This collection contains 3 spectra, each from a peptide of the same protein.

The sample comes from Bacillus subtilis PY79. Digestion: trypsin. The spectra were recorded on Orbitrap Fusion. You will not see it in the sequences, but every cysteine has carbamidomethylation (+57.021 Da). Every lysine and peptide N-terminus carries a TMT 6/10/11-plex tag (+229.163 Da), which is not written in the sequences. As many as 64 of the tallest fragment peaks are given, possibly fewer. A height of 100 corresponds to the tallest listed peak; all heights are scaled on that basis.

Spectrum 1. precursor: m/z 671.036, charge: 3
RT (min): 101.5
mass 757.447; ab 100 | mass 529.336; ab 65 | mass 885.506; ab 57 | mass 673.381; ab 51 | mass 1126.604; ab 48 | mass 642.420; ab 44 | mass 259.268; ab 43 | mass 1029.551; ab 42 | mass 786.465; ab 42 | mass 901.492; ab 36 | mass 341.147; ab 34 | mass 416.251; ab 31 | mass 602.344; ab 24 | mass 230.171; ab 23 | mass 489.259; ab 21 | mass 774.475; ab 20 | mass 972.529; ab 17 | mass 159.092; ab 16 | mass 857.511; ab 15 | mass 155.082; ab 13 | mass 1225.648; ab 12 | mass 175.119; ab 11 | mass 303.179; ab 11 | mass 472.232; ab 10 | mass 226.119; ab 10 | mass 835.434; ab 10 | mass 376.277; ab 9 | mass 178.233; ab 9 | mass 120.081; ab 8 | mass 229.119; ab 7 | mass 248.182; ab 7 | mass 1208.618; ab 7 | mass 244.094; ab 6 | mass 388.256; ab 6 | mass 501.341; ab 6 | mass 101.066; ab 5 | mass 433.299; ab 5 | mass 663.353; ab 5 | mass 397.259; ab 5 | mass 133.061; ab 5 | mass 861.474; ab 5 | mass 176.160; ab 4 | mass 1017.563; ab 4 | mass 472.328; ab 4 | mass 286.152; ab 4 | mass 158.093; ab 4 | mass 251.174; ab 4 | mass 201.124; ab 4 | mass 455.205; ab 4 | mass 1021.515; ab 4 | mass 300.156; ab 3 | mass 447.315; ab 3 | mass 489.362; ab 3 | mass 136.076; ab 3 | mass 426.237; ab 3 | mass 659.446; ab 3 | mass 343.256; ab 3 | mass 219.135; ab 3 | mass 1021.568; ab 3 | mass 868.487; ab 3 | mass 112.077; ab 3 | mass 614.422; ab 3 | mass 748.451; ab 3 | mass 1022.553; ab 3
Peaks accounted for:
mz,ion
175.12,y1 +R
303.18,y3 +GA
489.26,y4 +W
602.34,y5 +L
673.38,y6 +A
786.47,y7 +I
901.49,y8 +D
972.53,y9 +A
1029.55,y10 +G
1126.60,y11 +P
416.25,b1 +W
529.34,b2 +I
642.42,b3 +L
757.45,b4 +D
885.51,b5 +Q
1225.65,b9
158.09,y1-NH3
286.15,y3-NH3
472.23,y4-NH3
868.49,b5-NH3
1021.57,b7-H2O
1022.55,b7-NH3
1208.62,b9-NH3
388.26,a1
501.34,a2
614.42,a3
857.51,a5
155.08,int. PG
201.12,int. LD-CO
226.12,int. QP
229.12,int. LD
244.09,int. DQ
300.16,int. ADI
341.15,int. DQP
159.09,immonium W
230.17,cleaved tag
Peptide call: WILDQPGADIALWGAR [near certain, 99%]

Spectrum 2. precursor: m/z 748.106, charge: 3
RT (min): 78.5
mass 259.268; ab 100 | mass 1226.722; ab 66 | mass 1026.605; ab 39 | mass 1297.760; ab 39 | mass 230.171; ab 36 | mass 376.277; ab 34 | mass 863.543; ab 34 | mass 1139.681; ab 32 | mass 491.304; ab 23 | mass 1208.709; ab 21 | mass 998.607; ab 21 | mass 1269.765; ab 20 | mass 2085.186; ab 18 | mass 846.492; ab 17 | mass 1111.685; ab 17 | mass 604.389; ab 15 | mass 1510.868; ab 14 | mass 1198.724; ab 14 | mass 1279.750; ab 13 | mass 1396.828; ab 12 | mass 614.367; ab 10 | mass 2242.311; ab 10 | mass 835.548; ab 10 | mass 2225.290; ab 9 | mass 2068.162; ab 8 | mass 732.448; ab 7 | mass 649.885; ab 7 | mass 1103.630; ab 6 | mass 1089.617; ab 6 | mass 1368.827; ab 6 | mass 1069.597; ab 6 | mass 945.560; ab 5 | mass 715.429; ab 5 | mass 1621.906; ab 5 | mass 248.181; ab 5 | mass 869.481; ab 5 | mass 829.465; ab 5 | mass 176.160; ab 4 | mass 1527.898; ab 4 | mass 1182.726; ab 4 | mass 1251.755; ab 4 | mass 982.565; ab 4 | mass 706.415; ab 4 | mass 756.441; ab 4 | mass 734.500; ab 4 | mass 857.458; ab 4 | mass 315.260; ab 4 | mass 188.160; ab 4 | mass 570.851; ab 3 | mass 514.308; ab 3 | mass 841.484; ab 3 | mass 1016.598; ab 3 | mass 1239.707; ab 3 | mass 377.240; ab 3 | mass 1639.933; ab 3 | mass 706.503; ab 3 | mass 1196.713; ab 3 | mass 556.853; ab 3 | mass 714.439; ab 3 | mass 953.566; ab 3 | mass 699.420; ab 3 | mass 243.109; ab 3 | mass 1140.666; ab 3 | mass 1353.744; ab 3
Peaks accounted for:
mz,ion
376.28,y1 +K
491.30,y2 +D
604.39,y3 +L
732.45,y4 +Q
846.49,y5 +N
945.56,y6 +V
1016.60,y7 +A
1103.63,y8 +S
377.24,b1 +F
734.50,b2 +K
863.54,b3 +E
1026.61,b4 +Y
1139.68,b5 +L
1226.72,b6 +S
1297.76,b7 +A
1396.83,b8 +V
1510.87,b9 +N
714.44,y4-H2O
829.47,y5-NH3
1208.71,b6-H2O
1279.75,b7-H2O
1621.91,b10-NH3
706.50,a2
835.55,a3
998.61,a4
1198.72,a6
1269.77,a7
1368.83,a8
2242.31,precursor
243.11,int. NQ
230.17,cleaved tag
Peptide call: FKEYLSAVNQLDK [near certain, 99%]

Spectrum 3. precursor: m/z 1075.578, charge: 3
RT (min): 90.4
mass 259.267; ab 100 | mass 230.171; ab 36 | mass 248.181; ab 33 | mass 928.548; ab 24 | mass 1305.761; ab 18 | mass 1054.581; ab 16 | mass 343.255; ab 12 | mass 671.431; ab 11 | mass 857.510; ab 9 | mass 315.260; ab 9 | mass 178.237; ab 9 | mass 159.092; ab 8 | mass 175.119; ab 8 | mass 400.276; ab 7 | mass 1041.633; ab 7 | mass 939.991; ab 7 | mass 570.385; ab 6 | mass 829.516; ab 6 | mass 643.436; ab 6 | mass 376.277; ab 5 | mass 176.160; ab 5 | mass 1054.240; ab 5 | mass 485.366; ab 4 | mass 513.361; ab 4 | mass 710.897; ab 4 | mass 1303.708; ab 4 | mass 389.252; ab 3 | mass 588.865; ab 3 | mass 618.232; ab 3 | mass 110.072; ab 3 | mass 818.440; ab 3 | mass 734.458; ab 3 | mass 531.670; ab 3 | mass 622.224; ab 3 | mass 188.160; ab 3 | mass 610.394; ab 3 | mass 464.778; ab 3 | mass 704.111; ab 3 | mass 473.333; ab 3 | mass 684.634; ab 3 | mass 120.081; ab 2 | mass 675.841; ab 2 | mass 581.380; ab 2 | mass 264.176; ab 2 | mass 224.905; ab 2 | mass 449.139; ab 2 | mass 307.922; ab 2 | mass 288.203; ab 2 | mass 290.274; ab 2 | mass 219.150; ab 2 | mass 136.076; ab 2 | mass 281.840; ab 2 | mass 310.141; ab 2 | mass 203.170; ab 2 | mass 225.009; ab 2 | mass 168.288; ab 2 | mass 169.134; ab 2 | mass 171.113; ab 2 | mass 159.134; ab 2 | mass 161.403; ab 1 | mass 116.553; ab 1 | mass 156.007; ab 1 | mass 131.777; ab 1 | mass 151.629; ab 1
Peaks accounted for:
mz,ion
175.12,y1 +R
288.20,y2 +I
389.25,y3 +T
588.87,y8++
1305.76,y9 +E
710.90,y10++ +D
818.44,y13++ +GGT
343.26,b1 +I
400.28,b2 +G
513.36,b3 +L
570.39,b4 +G
671.43,b5 +T
857.51,b6 +W
928.55,b7 +A
1041.63,b8 +I
315.26,a1
485.37,a3
643.44,a5
829.52,a6
1054.24,precursor-CH4SO+++
159.09,immonium W
230.17,cleaved tag
1054.58,precursor-CH4SO+++ 13C
Peptide call: IGLGTWAIGGTM(ox)WGGTDEKTSIETIR [very likely, 90%]

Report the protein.
Aldo-keto reductase YhdN (yhdN, P80874).

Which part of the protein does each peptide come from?
IGLGTWAIGGTMWGGTDEKTSIETIR (16-41), FKEYLSAVNQLDK (238-250), WILDQPGADIALWGAR (267-282).

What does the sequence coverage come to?
55 of 331 residues; coverage 17%.